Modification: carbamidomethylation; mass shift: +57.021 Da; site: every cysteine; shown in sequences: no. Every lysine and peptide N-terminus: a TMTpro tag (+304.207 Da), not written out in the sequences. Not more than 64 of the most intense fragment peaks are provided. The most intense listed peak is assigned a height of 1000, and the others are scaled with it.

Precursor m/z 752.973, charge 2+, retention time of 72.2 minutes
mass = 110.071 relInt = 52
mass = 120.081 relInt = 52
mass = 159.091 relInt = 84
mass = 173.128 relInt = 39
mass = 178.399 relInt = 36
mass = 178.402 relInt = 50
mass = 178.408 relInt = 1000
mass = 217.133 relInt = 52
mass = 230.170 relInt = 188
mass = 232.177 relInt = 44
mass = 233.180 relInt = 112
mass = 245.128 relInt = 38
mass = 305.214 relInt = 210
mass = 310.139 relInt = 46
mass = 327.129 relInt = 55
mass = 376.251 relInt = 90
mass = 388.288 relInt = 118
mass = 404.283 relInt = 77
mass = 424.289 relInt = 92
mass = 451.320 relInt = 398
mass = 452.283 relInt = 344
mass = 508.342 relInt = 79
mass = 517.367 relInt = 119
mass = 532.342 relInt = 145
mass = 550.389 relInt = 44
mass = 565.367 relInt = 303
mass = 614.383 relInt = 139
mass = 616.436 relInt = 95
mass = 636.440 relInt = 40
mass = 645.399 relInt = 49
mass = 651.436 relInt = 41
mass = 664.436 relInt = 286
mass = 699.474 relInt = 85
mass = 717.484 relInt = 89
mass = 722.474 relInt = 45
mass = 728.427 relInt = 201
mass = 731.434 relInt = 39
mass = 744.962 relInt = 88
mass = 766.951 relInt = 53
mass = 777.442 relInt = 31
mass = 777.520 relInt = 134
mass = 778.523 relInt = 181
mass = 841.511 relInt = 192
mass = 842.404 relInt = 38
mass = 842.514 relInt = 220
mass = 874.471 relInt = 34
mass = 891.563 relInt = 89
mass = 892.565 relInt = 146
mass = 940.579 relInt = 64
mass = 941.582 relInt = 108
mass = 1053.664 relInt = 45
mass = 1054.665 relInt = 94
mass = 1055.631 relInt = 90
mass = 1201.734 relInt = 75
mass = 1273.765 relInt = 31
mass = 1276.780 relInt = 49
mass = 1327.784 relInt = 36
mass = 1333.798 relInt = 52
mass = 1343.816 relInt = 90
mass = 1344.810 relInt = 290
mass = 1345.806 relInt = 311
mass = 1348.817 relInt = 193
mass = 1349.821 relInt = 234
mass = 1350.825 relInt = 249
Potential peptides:
  FLVLNYK (secure)
PTMs: only the fixed ones
Calculated monoisotopic mass: 1503.9310 Da
Protein: Prostaglandin reductase 2 (PTGR2, Q8N8N7)
Protein's organism: Homo sapiens
Order not fixed by the main ion series: none
Matched peaks: 120.081 is immonium F; 305.214 is whole tag; 424.289 is a1; 451.320 is y1; 452.283 is b1; 565.367 is b2; 614.383 is y2; 636.440 is a3; 664.436 is b3; 728.427 is y3; 777.520 is b4; 841.511 is y4; 891.563 is b5; 940.579 is y5; 1053.664 is y6

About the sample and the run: Organism of origin: Homo sapiens. Proteolytic enzyme: trypsin. Measured on Orbitrap Fusion Lumos (HCD).